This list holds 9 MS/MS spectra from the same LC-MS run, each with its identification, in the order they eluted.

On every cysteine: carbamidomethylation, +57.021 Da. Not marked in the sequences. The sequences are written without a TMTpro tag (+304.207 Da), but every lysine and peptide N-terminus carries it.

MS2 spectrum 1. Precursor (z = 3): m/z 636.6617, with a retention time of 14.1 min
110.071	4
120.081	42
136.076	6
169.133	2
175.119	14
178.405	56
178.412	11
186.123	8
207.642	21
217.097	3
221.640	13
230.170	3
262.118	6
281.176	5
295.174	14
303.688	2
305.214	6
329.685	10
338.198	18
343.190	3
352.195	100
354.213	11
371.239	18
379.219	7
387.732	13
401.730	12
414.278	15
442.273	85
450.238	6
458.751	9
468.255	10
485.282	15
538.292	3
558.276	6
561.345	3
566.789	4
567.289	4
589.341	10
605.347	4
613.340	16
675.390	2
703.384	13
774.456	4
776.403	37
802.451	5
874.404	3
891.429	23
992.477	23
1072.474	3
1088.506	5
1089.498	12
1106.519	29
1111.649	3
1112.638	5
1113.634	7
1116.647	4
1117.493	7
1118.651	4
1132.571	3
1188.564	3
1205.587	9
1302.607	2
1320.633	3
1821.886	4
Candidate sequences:
1. HFNVNTDYQNPVR | very high
Formula: C78[13C]7H127N23[15N]2O25; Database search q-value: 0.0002; Stretches of unproven order: P11-V12
Annotation:
* 352.195 = b3(2+)
* 442.273 = b1
* 120.081 = Imm-F
* 776.403 = y6
* 1106.519 = y9
* 891.429 = y7
* 992.477 = y8
* 371.239 = y3
* 613.340 = y5
* 485.282 = y4
* 414.278 = a1
* 295.174 = b2(2+)
* 175.119 = y1
* 221.640 = b1(2+)
* 703.384 = b3
* 401.730 = b4(2+)
* 1089.498 = y9-17
* 354.213 = y3-17
* 468.255 = y4-17
* 589.341 = b2
* 458.751 = b5(2+)
* 1205.587 = y10
* 186.123 = y3(2+)
* 262.118 = int FN
* 450.238 = b5-17(2+)
* 136.076 = Imm-Y
* 305.214 = whole tag
* 558.276 = b7-17(2+)
* 1088.506 = y9-18
* 802.451 = b4
* 567.289 = b7(2+) M+1
* 774.456 = a4
* 110.071 = Imm-H
* 566.789 = b7(2+)
* 874.404 = y7-17
* 343.190 = b3-18(2+)
* 1132.571 = b7
* 561.345 = a2
* 1188.564 = y10-17
* 675.390 = a3
* 1302.607 = y11-17

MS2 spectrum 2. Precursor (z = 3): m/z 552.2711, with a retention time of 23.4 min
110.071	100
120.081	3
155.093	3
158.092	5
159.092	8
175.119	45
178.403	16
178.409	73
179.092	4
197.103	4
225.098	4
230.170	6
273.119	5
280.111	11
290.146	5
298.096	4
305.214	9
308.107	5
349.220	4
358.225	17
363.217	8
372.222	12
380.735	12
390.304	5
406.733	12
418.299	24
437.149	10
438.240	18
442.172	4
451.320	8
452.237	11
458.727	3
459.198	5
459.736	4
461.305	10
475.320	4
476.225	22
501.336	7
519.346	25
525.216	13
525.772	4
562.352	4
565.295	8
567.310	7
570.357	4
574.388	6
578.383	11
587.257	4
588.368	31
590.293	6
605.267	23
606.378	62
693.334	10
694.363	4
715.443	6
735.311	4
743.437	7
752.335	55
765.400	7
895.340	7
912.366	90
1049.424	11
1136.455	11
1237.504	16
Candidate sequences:
1. LTSHCFEWDR | very high
Formula: C67[13C]7H108N18[15N]2O21S; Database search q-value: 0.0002; Stretches of unproven order: none
Annotation:
* 110.071 = Imm-H
* 912.366 = y6
* 606.378 = b3
* 752.335 = y5
* 175.119 = y1
* 588.368 = b3-18
* 519.346 = b2
* 418.299 = b1
* 605.267 = y4
* 476.225 = y3
* 1237.504 = y9
* 525.216 = y7(2+)
* 372.222 = b4(2+)
* 578.383 = a3
* 280.111 = int CF-28
* 452.237 = b5(2+)
* 1136.455 = y8
* 1049.424 = y7
* 437.149 = int CFE
* 305.214 = whole tag
* 159.092 = Imm-W
* 363.217 = b4-18(2+)
* 895.340 = y6-17
* 743.437 = b4
* 501.336 = b2-18
* 590.293 = b7(2+)
* 715.443 = a4
* 459.198 = y3-17
* 390.304 = a1
* 290.146 = y2
* 158.092 = y1-17
* 273.119 = y2-17
* 308.107 = int CF
* 197.103 = int SH-28
* 225.098 = int SH
* 525.772 = b6(2+)
* 298.096 = int HC
* 735.311 = y5-17
* 587.257 = y4-18
* 120.081 = Imm-F

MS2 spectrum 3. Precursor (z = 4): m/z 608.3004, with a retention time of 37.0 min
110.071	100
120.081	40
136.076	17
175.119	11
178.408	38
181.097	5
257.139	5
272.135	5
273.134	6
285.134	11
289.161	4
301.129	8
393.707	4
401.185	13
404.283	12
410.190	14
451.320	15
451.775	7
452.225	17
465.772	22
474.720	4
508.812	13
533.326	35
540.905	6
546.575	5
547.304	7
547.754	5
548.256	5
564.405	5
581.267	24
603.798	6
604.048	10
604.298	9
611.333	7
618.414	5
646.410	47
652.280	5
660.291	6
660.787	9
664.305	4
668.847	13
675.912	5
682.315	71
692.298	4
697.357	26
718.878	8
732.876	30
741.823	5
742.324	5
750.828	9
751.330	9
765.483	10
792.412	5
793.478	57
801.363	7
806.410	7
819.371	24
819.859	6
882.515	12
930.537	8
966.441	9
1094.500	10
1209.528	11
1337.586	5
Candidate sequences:
1. VELFHYQDGAFHTEYNR | very high
Formula: C105[13C]7H157N27[15N]2O32; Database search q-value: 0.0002; Stretches of unproven order: none
Annotation:
* 110.071 = Imm-H
* 682.315 = y5
* 793.478 = b4
* 646.410 = b3
* 120.081 = Imm-F
* 533.326 = b2
* 732.876 = b10(2+)
* 697.357 = b9(2+)
* 581.267 = y4
* 819.371 = y6
* 465.772 = b5(2+)
* 452.225 = y3
* 136.076 = Imm-Y
* 410.190 = y6(2+)
* 401.185 = y6-18(2+)
* 668.847 = b8(2+)
* 404.283 = b1
* 175.119 = y1
* 1209.528 = y10
* 285.134 = int FH
* 604.048 = prec-17(4+)
* 765.483 = a4
* 1094.500 = y9
* 604.298 = prec-17(4+) M+1
* 751.330 = y12(2+) M+1
* 660.787 = y11-17(2+)
* 750.828 = y12(2+)
* 966.441 = y7
* 301.129 = int HY
* 930.537 = b5
* 547.304 = b6(2+)
* 801.363 = y6-18
* 806.410 = b11(2+)
* 611.333 = b7(2+)
* 273.134 = int HY-28
* 603.798 = prec-18(4+)
* 660.291 = y11-18(2+)
* 742.324 = y12-18(2+) M+1
* 741.823 = y12-18(2+)
* 257.139 = int FH-28
* 546.575 = y13(3+)
* 618.414 = a3
* 272.135 = y2-17
* 548.256 = y9(2+) M+1
* 547.754 = y9(2+)
* 1337.586 = y11
* 289.161 = y2
* 474.720 = y7-18(2+)
* 664.305 = y5-18

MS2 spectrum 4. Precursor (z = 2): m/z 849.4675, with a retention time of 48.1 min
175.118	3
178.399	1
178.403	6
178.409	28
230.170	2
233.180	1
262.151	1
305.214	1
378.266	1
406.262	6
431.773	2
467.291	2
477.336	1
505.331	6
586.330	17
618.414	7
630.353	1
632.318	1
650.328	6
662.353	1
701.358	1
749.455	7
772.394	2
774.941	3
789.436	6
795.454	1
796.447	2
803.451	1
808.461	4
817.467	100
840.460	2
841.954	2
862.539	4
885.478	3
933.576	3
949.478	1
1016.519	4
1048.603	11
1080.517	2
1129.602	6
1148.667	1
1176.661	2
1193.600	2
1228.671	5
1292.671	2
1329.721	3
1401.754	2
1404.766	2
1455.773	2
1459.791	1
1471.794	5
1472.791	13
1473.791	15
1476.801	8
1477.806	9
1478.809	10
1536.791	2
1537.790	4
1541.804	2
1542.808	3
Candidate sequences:
1. TVLMLADQM(ox)ISR | very high
Formula: C66[13C]7H129N17[15N]2O22S2; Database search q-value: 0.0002; Stretches of unproven order: M9-I10
Annotation:
* 817.467 = prec-64(2+)
* 586.330 = y5-64
* 1048.603 = b7
* 749.455 = b4
* 618.414 = b3
* 406.262 = b1
* 650.328 = y5
* 505.331 = b2
* 1129.602 = y10-64
* 1228.671 = y11-64
* 1016.519 = y9-64
* 862.539 = b5
* 933.576 = b6
* 175.118 = y1
* 885.478 = y8-64
* 772.394 = y7-64
* 840.460 = prec-18(2+)
* 1176.661 = b8
* 1292.671 = y11
* 1080.517 = y9
* 1193.600 = y10
* 305.214 = whole tag
* 262.151 = y2
* 477.336 = a2
* 378.266 = a1
* 949.478 = y8
* 1148.667 = a8
* 632.318 = y5-18
* 701.358 = y6-64

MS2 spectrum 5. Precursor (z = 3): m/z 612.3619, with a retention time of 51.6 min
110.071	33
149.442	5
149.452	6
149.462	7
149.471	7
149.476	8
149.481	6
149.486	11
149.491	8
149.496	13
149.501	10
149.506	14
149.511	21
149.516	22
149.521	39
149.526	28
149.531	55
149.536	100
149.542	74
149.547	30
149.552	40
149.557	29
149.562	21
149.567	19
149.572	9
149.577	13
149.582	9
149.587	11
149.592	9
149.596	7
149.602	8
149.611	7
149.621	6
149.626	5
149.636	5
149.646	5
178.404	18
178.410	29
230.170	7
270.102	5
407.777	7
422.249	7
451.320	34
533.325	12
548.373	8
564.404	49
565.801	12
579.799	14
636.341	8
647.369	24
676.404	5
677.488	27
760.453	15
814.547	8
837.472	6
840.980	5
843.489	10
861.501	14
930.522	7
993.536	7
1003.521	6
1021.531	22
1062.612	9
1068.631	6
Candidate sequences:
1. LDNLTCHLLK | very high
Formula: C69[13C]14H141N17[15N]4O22S; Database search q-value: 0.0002; Stretches of unproven order: L1-D2
Annotation:
* 564.404 = y2
* 451.320 = y1
* 110.071 = Imm-H
* 677.488 = y3
* 647.369 = b3
* 1021.531 = b6
* 760.453 = b4
* 861.501 = b5
* 579.799 = b7(2+)
* 533.325 = b2
* 843.489 = b5-18
* 636.341 = b8(2+)
* 814.547 = y4
* 407.777 = y4(2+)
* 993.536 = a6
* 1003.521 = b6-18

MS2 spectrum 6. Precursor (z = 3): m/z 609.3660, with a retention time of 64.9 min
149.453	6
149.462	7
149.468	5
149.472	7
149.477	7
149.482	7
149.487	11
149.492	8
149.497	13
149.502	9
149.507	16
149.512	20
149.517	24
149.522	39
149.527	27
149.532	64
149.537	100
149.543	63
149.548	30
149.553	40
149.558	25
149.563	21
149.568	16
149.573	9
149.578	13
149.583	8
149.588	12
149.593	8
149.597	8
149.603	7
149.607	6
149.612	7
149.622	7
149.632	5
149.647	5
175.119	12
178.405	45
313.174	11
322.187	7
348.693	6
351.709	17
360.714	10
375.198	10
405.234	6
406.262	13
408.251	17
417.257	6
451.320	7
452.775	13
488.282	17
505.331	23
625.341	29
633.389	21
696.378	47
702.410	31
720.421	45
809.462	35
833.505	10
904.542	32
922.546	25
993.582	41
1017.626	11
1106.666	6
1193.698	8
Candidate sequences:
1. TVQSIALLAHLAER | very high
Formula: C75[13C]7H141N21[15N]2O23; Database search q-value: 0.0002; Stretches of unproven order: A12-E13
Annotation:
* 696.378 = y6
* 720.421 = b4
* 993.582 = y9
* 809.462 = y7
* 904.542 = b6
* 702.410 = b4-18
* 625.341 = y5
* 922.546 = y8
* 505.331 = b2
* 633.389 = b3
* 488.282 = y4
* 452.775 = y8-18(2+)
* 406.262 = b1
* 175.119 = y1
* 313.174 = y5(2+)
* 1017.626 = b7
* 375.198 = y3
* 833.505 = b5
* 1193.698 = y11
* 322.187 = int LAH
* 1106.666 = y10
* 405.234 = y7(2+)
* 348.693 = y6(2+)

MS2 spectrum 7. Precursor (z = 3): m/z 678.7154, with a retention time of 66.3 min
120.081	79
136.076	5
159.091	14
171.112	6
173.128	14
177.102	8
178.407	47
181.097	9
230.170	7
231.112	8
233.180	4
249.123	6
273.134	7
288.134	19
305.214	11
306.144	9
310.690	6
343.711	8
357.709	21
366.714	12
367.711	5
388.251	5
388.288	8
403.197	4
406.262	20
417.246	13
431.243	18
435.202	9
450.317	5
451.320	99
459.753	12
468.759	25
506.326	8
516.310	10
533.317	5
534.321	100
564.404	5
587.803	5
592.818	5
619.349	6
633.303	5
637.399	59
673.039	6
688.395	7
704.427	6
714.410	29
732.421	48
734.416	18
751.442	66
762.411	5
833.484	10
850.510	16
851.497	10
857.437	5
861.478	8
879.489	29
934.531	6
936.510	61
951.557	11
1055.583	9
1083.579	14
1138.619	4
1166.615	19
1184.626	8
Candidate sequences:
1. TQPTFGFTVNWK | very high
Formula: C84[13C]14H146N18[15N]4O24; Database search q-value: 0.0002; Stretches of unproven order: P3-T4
Annotation:
* 534.321 = b2
* 451.320 = y1
* 120.081 = Imm-F
* 751.442 = y3
* 936.510 = b6
* 637.399 = y2
* 732.421 = b4
* 714.410 = b4-18
* 879.489 = b5
* 406.262 = b1
* 1166.615 = b8-18
* 288.134 = int TFG-18
* 734.416 = y3-17
* 850.510 = y4
* 159.091 = Imm-W
* 1083.579 = b7
* 417.246 = y4-17(2+)
* 951.557 = y5
* 305.214 = whole tag
* 851.497 = a5
* 833.484 = y4-17
* 516.310 = b2-18
* 1055.583 = a7
* 306.144 = int TFG
* 861.478 = b5-18
* 506.326 = a2
* 231.112 = int TF-18
* 1184.626 = b8
* 934.531 = y5-17
* 704.427 = a4
* 673.039 = prec-17(3+)
* 310.690 = y2-17(2+)
* 249.123 = int TF
* 367.711 = y3-17(2+)
* 403.197 = int PTFG
* 1138.619 = y7-17

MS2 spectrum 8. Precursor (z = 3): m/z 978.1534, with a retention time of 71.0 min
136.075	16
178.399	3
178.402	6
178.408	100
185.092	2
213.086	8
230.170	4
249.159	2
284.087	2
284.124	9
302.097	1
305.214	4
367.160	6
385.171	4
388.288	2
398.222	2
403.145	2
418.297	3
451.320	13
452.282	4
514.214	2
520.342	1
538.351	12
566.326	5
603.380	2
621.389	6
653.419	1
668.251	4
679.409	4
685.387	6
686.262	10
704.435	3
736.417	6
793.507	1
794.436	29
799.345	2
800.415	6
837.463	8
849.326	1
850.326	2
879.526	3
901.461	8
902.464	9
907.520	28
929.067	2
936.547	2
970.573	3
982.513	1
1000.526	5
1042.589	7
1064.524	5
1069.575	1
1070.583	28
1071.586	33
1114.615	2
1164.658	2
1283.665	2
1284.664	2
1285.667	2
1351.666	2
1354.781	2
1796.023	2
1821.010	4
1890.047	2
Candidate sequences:
1. FNLDLYPDATEGDLYTDM(ox)SK | very high
Formula: C118[13C]14H200N24[15N]4O44S; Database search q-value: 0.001; Stretches of unproven order: P7-L14
Annotation:
* 1071.586 = b6 M+1
* 794.436 = b4
* 1070.583 = b6
* 907.520 = b5
* 136.075 = Imm-Y
* 451.320 = y1
* 538.351 = y2
* 284.124 = int PDA
* 902.464 = y5 M+1
* 837.463 = y5-64
* 901.461 = y5
* 1042.589 = a6
* 800.415 = y4
* 685.387 = y3
* 621.389 = y3-64
* 736.417 = y4-64
* 1000.526 = y6-64
* 566.326 = b2
* 1064.524 = y6
* 679.409 = b3
* 385.171 = int PDAT
* 305.214 = whole tag
* 452.282 = b1
* 879.526 = a5
* 403.145 = int TEGD
* 514.214 = int PDATE
* 1285.667 = y9-64
* 284.087 = int EGD-18
* 520.342 = y2-18
* 302.097 = int EGD

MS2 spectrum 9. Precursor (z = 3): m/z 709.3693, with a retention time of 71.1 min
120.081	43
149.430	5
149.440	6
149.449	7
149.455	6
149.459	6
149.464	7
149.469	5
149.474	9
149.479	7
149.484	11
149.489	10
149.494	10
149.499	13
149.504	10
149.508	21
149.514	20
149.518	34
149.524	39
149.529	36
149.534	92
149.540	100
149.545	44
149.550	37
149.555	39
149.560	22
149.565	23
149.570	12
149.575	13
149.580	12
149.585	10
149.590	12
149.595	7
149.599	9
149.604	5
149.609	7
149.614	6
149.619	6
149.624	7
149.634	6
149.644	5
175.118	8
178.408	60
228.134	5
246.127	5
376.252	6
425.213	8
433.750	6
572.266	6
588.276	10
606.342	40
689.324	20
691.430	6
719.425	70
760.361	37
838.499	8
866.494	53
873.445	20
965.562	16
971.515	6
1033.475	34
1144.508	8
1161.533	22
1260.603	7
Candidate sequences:
1. ATELFVQCLATYSYR | very high
Formula: C90[13C]7H149N21[15N]2O28S; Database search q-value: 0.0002; Stretches of unproven order: T2-E3, S13-Y14
Annotation:
* 719.425 = b4
* 866.494 = b5
* 120.081 = Imm-F
* 606.342 = b3
* 760.361 = y6
* 1033.475 = y8
* 1161.533 = y9
* 689.324 = y5
* 873.445 = y7
* 965.562 = b6
* 588.276 = y4
* 1144.508 = y9-17
* 425.213 = y3
* 175.118 = y1
* 838.499 = a5
* 1260.603 = y10
* 376.252 = b1
* 691.430 = a4
* 572.266 = y9-18(2+)

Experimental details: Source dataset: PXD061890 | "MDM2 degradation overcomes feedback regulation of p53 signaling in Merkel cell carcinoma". The sample comes from Homo sapiens. Enzyme used for proteolysis: trypsin. Instrument: Orbitrap Fusion Lumos; fragmentation: HCD.